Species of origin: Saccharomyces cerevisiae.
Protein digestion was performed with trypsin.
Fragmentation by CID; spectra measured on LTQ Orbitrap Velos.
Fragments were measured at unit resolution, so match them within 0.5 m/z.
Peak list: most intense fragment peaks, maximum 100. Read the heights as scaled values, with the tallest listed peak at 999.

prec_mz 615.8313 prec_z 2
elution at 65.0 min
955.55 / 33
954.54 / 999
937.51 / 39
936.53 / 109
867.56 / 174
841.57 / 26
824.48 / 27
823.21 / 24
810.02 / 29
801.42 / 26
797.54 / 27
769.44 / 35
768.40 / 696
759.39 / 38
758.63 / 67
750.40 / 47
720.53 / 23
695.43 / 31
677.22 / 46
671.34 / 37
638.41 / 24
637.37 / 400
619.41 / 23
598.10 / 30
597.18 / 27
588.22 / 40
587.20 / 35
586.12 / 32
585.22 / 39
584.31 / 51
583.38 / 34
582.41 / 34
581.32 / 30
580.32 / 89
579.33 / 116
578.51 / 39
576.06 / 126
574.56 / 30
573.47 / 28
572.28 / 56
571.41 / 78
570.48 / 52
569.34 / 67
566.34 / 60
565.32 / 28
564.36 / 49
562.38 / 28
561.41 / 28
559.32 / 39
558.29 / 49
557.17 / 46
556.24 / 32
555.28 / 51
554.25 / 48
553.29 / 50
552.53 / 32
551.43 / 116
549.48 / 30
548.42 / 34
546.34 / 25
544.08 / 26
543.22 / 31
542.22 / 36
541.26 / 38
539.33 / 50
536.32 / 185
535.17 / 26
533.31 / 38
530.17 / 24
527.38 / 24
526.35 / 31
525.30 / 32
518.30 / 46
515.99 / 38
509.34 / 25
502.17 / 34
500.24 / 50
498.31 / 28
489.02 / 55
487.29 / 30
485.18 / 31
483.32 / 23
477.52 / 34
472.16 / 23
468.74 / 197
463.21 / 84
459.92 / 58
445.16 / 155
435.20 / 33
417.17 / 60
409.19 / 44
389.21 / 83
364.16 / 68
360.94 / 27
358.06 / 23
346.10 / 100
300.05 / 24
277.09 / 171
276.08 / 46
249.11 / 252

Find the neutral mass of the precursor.
1229.648 Da, found by subtracting 1.00728 from the m/z and multiplying the difference by 2.

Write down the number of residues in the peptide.
10 residues long.

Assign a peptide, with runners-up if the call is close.
YLSVMTFLTR
Estimated confidence: very high

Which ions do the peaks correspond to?
- 276.08: y2
- 389.21: y3
- 536.32: y4
- 637.37: y5
- 768.40: y6
- 867.56: y7
- 954.54: y8
- 277.09: b2
- 364.16: b3
- 463.21: b4
- 695.43: b6
- 518.30: y4-H2O
- 750.40: y6-H2O
- 936.53: y8-H2O
- 468.74: y8-H2O++
- 346.10: b3-H2O
- 445.16: b4-H2O
- 249.11: a2
- 638.41: y5 isotope
- 769.44: y6 isotope

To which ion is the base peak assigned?
That peak, m/z 954.54, is y8: the last 8 residues (SVMTFLTR), charge 1+.

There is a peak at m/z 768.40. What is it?
It is y6 at m/z 768.40: the last 6 residues (MTFLTR), charge 1+.

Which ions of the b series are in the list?
b2, b3, b4 and b6.